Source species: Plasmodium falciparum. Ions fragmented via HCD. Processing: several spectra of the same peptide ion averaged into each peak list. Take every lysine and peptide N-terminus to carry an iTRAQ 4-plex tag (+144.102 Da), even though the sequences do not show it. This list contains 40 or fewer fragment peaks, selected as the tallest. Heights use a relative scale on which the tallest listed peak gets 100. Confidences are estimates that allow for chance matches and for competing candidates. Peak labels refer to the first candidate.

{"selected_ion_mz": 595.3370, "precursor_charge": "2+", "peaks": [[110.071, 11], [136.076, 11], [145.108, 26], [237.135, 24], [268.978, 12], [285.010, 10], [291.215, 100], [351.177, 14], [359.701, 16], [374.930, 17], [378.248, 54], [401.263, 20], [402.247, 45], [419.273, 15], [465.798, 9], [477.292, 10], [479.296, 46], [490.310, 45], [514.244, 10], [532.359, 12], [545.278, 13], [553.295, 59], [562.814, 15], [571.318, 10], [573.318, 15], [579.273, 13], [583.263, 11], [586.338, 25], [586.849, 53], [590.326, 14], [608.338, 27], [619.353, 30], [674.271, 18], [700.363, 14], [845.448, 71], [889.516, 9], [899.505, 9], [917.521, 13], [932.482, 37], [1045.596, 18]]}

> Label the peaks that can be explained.
m/z 291.215: y1
m/z 419.273: y2
m/z 490.310: y3
m/z 619.353: y4
m/z 845.448: y6
m/z 932.482: y7
m/z 571.318: b4
m/z 700.363: b5
m/z 401.263: y2-H2O
m/z 402.247: y2-NH3
m/z 145.108: tag ion

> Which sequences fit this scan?
LSPEEAQK
Confidence in the match: near certain